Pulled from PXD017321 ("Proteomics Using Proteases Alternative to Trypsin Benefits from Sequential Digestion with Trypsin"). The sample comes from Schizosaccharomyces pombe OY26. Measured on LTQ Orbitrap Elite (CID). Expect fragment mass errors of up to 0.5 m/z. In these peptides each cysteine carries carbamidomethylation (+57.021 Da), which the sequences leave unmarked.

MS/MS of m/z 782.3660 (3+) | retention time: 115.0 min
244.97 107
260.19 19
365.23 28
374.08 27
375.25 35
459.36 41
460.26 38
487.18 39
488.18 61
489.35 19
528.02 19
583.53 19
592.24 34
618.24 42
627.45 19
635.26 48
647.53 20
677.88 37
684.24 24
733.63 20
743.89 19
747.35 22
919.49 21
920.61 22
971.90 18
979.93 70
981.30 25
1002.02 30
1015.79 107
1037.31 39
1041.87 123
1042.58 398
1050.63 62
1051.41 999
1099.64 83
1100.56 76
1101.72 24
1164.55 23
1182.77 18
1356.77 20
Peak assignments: 244.97 -> y2 | 260.19 -> b2 | 979.93 -> b18^2 | 1015.79 -> b19^2 | 1041.87 -> b20-H2O^2 | 1051.41 -> b20^2 | 1099.64 -> b21^2 | 1164.55 -> b10-H2O
Ranked matches:
* MQWGHIGWSVPSAMGYAVAAPE - highly likely
PTMs: none
Monoisotopic mass: 2344.0769 Da
Precursor mass error: -0.3 ppm
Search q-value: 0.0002
From protein: Probable pyruvate decarboxylase Pdc101 (pdc101, Q92345)
Protein positions: 416-437
Organism: Schizosaccharomyces pombe